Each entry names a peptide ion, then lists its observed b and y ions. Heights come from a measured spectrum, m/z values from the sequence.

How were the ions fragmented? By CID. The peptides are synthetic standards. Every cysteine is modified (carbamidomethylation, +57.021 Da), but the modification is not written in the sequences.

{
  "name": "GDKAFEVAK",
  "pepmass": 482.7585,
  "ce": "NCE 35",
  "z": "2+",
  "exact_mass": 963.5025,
  "mass_to_charge": [664.366, 396.734, 593.329, 372.188, 454.248, 317.218, 446.261, 818.404, 648.299, 218.150, 747.367, 147.113, 519.256, 792.461, 301.151, 173.056, 324.653],
  "RelativeIntensity": [100, 98, 64, 23, 20, 18, 17, 17, 11, 10, 10, 8, 7, 6, 5, 2, 1],
  "label": ["y_6", "y_7++", "y_5", "b_4", "y_8++", "y_3", "y_4", "b_8", "b_6", "y_2", "b_7", "y_1", "b_5", "y_7", "b_3", "b_2", "b_6++"]
}

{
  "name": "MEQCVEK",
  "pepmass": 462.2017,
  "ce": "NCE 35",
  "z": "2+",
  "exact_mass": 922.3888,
  "mass_to_charge": [663.313, 792.356, 261.090, 535.254, 777.291, 276.155, 389.149, 648.248, 147.113, 332.160, 375.224, 396.681, 549.180, 268.131],
  "RelativeIntensity": [100, 39, 33, 18, 10, 9, 9, 7, 5, 3, 3, 3, 3, 2],
  "label": ["y_5", "y_6", "b_2", "y_4", "b_6", "y_2", "b_3", "b_5", "y_1", "y_5++", "y_3", "y_6++", "b_4", "y_4++"]
}

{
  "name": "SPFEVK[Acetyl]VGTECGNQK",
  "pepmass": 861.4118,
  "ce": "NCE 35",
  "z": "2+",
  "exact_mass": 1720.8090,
  "mass_to_charge": [893.378, 829.445, 992.447, 1162.552, 730.377, 606.266, 1261.620, 836.357, 560.271, 735.309, 461.203, 769.369, 1116.557, 1390.663, 446.236, 886.467, 1276.588, 332.160, 817.896, 987.515, 631.314, 695.835, 1333.609, 1447.652, 1537.732, 1575.711, 389.214, 788.359],
  "RelativeIntensity": [100, 54, 46, 37, 27, 15, 15, 14, 13, 10, 9, 7, 6, 6, 4, 4, 4, 3, 3, 3, 2, 2, 2, 2, 2, 2, 1, 1],
  "label": ["y_8", "b_7", "y_9", "y_10", "b_6", "y_5", "y_11", "y_7", "b_5", "y_6", "b_4", "y_13++", "b_10", "y_12", "y_4", "b_8", "b_11", "b_3", "y_14++", "b_9", "y_11++", "y_12++", "b_12", "b_13", "y_13", "b_14", "y_3", "b_14++"]
}

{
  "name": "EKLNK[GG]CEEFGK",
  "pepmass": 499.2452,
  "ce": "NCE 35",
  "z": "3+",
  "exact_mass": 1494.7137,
  "mass_to_charge": [480.245, 609.288, 769.319, 351.203, 619.795, 563.253, 506.232, 385.163, 364.208, 675.311, 573.266, 683.843, 204.134, 485.272, 444.224, 186.118, 646.801, 258.145, 727.410, 240.626, 371.229, 147.113, 243.140, 508.745, 305.148],
  "RelativeIntensity": [100, 74, 63, 57, 43, 30, 29, 24, 21, 20, 16, 15, 13, 8, 6, 5, 5, 4, 4, 3, 3, 2, 2, 2, 1],
  "label": ["y_4", "y_5", "y_6", "y_3", "y_9++", "y_8++", "y_7++", "y_6++", "b_5++", "b_10++", "b_8++", "y_10++", "y_2", "b_4", "b_6++", "b_3++", "b_9++", "b_2", "b_5", "y_4++", "b_3", "y_1", "b_4++", "b_7++", "y_5++"]
}

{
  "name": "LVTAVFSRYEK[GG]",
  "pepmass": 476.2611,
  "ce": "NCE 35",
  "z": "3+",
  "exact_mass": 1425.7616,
  "mass_to_charge": [607.812, 213.160, 521.769, 657.346, 261.156, 557.288, 398.701, 553.262, 314.207, 385.245, 437.761, 583.814, 796.395, 943.463],
  "RelativeIntensity": [100, 9, 8, 5, 4, 3, 2, 2, 1, 1, 1, 1, 1, 1],
  "label": ["y_9++", "b_2", "y_7++", "y_10++", "y_1", "y_8++", "y_5++", "y_3", "b_3", "b_4", "b_8++", "b_10++", "y_5", "y_6"]
}

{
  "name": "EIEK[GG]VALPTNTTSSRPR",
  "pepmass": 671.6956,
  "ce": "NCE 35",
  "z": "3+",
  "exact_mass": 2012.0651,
  "mass_to_charge": [650.852, 700.386, 558.791, 615.333, 548.306, 821.455, 885.977, 614.314, 372.177, 713.383, 897.504, 784.420],
  "RelativeIntensity": [100, 58, 31, 20, 15, 10, 8, 4, 3, 3, 2, 1],
  "label": ["y_12++", "y_13++", "y_10++", "y_11++", "b_9++", "y_14++", "y_15++", "b_4", "b_3", "b_5", "b_7", "b_6"]
}

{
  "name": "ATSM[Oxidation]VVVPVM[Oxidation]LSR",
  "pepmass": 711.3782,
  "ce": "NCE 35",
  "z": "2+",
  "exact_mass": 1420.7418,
  "mass_to_charge": [718.392, 817.460, 916.528, 605.296, 506.228, 1015.597, 625.336, 675.860, 522.270, 581.820, 375.235, 407.159, 621.339, 900.486, 1047.521, 1160.605, 1247.637, 262.151, 508.302],
  "RelativeIntensity": [100, 68, 53, 28, 14, 11, 9, 7, 4, 4, 2, 2, 2, 2, 2, 2, 2, 1, 1],
  "label": ["y_6", "y_7", "y_8", "b_6", "b_5", "y_9", "y_11++", "y_12++", "y_4", "y_10++", "y_3", "b_4", "y_5", "b_9", "b_10", "b_11", "b_12", "y_2", "y_9++"]
}

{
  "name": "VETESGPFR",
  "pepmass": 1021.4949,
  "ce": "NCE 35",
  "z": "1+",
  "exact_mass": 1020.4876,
  "mass_to_charge": [793.384, 563.294, 459.209, 476.262, 546.241, 419.240, 692.336, 847.383, 922.427],
  "RelativeIntensity": [100, 53, 12, 9, 6, 5, 2, 2, 2],
  "label": ["y_7", "y_5", "b_4", "y_4", "b_5", "y_3", "y_6", "b_8", "y_8"]
}

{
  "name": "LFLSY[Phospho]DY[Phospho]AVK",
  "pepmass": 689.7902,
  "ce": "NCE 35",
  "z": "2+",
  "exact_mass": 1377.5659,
  "mass_to_charge": [633.248, 559.714, 675.275, 1005.337, 1118.421, 560.248, 918.305, 261.160, 1232.468, 374.244, 459.656, 461.276, 317.218, 503.172, 819.332, 1062.362, 246.181, 704.305, 1265.489, 338.141],
  "RelativeIntensity": [100, 93, 75, 71, 57, 34, 34, 33, 30, 22, 8, 7, 5, 5, 4, 4, 3, 3, 3, 2],
  "label": ["y_9++", "y_8++", "y_5", "y_7", "y_8", "y_4", "y_6", "b_2", "b_9", "b_3", "y_6++", "b_4", "y_3", "y_7++", "b_6", "b_7", "y_2", "b_5", "y_9", "y_5++"]
}

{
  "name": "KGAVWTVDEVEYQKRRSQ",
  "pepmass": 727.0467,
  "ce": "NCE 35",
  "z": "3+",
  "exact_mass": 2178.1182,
  "mass_to_charge": [1026.019, 912.455, 819.416, 961.990, 661.844, 1017.032, 768.892, 483.267, 997.508, 597.323, 719.358, 857.452, 356.229, 542.309, 895.465, 643.356, 802.464, 965.528, 986.494, 1214.605, 390.210, 543.285, 742.425],
  "RelativeIntensity": [100, 89, 40, 29, 27, 19, 12, 11, 11, 10, 5, 5, 4, 3, 3, 2, 2, 2, 2, 2, 1, 1, 1],
  "label": ["y_17++", "y_14++", "y_13++", "y_15++", "y_10++", "b_17++", "y_12++", "y_7++", "y_16++", "y_9++", "y_11++", "b_8", "b_4", "b_5", "b_15++", "b_6", "y_6", "y_7", "b_9", "b_11", "y_3", "b_10++", "b_7"]
}